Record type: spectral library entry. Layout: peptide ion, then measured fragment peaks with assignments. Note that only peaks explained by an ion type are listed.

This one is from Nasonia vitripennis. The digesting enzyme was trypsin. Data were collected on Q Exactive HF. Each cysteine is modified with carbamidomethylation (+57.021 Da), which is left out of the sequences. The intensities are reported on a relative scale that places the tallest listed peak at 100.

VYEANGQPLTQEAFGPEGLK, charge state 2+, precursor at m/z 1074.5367
186.09	3	AN internal
235.14	12	a2
243.11	2	ANG internal
260.20	1	y2
263.14	14	b2
293.11	4	YE internal
297.12	3	EAN-H2O internal
315.13	3	EAN internal
317.22	5	y3
364.15	4	YEA internal
371.17	3	ANGQ internal
392.18	11	b3
463.22	6	b4
543.31	8	y5
549.27	1	a5
560.24	3	b5-NH3
569.29	1	PLTQE internal
577.26	4	b5
600.33	21	y6
617.26	5	b6-NH3
693.87	6	y13^2
744.33	4	b7-H2O
745.31	7	b7-NH3
747.40	11	y7
762.34	6	b7
818.44	11	y8
947.48	8	y9
972.48	1	b9
1058.52	3	y10-NH3
1176.59	15	y11
1289.67	5	y12
1368.71	5	y13-H2O
1386.72	100	y13
1497.75	5	y14-NH3
1514.78	1	y14
1571.80	9	y15
1668.82	1	y16-NH3
1685.84	7	y16
Estimated confidence: confident, 99%

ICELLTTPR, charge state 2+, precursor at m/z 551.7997
84.05	8	imm(E-H2O)
86.10	100	imm(L/I)
102.06	8	imm(E)
129.11	1	imm(R)
133.04	7	imm(C(cam))
175.12	9	y1
187.14	5	LT-CO internal
197.13	2	LT-H2O internal
215.14	6	LT internal
227.18	2	LL internal
243.13	2	EL internal
246.13	13	a2
255.15	6	y2-NH3
262.09	7	CE-CO internal
272.17	14	y2
274.12	33	b2
290.08	19	CE internal
373.22	9	y3
403.16	35	b3
456.26	3	y4-H2O
474.27	33	y4
486.25	5	y8-H2O^2
488.25	4	a4
495.26	6	y8^2
516.25	6	b4
587.35	38	y5
700.43	44	y6
811.47	4	y7-H2O
829.48	80	y7
989.51	21	y8
Estimated confidence: confident, 99%

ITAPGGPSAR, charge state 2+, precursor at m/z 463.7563
70.07	26	imm(P)
74.06	3	imm(T)
86.10	70	imm(L/I)
112.09	2	imm(R-NH3)
127.09	3	PG-CO internal
129.11	3	imm(R)
141.10	7	AP-CO internal
155.08	6	PG internal
169.10	6	AP internal
173.09	2	TA internal
175.12	17	y1
187.14	20	a2
197.13	55	b2-H2O
212.10	2	PGG internal
215.14	18	b2
226.12	2	APG internal
268.16	26	b3-H2O
321.17	100	y7^2
356.69	18	y8^2
430.24	6	y4
487.26	8	y5
544.28	27	y6
641.34	62	y7
712.37	20	y8
813.42	5	y9
Estimated confidence: confident, 99%

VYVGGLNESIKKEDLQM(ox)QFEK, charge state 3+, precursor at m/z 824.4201
173.13	4	SI-CO internal
201.12	3	SI internal
214.12	3	VGG internal
235.14	100	a2
263.14	76	b2
327.20	3	VGGL internal
423.22	3	y3
551.28	3	y4
698.33	4	y5
737.04	11	y19^3
791.39	9	y20^3
814.92	4	b15-NH3^2
815.41	9	b8-NH3
818.40	4	parent-H2O^3
818.75	10	parent-NH3^3
939.45	14	y7
941.96	9	y15^2
998.51	9	y16^2
1015.52	17	b10-NH3
1023.53	30	y18-CH4SO^2
1027.01	14	y17^2
1046.52	14	y18-H2O^2
1055.53	89	y18^2
1073.06	24	y19-CH4SO^2
1073.56	34	y19-CH4SO^2 iso1
1096.06	4	y19-H2O^2
1096.53	9	y19-NH3^2
1105.06	67	y19^2
1154.59	5	y20-CH4SO^2
1186.59	13	y20^2
1311.63	10	y10
1439.73	4	y11
Estimated confidence: confident, 99%

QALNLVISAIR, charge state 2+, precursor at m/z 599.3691
84.04	10	imm(Q-NH3)
86.10	100	imm(L/I)
87.06	4	imm(N)
101.07	12	a1
157.13	4	AL-CO internal
159.08	2	SA internal
172.11	11	a2
173.13	4	IS-CO internal
175.12	21	y1
182.09	13	b2-H2O
183.08	3	b2-NH3
183.11	2	IS-H2O internal
185.13	4	AL internal
200.10	16	b2
201.12	7	IS internal
228.13	13	LN internal
288.20	3	y2
295.18	5	b3-H2O
296.16	6	b3-NH3
313.19	10	b3
341.22	4	LNL internal
359.24	4	y3
409.22	4	b4-H2O
410.20	12	b4-NH3
427.23	2	b4
446.27	17	y4
523.29	18	b5-NH3
559.36	39	y5
590.36	46	parent-H2O^2
658.42	37	y6
771.51	16	y7
885.55	27	y8
998.63	20	y9
1069.66	4	y10
Estimated confidence: confident, 99%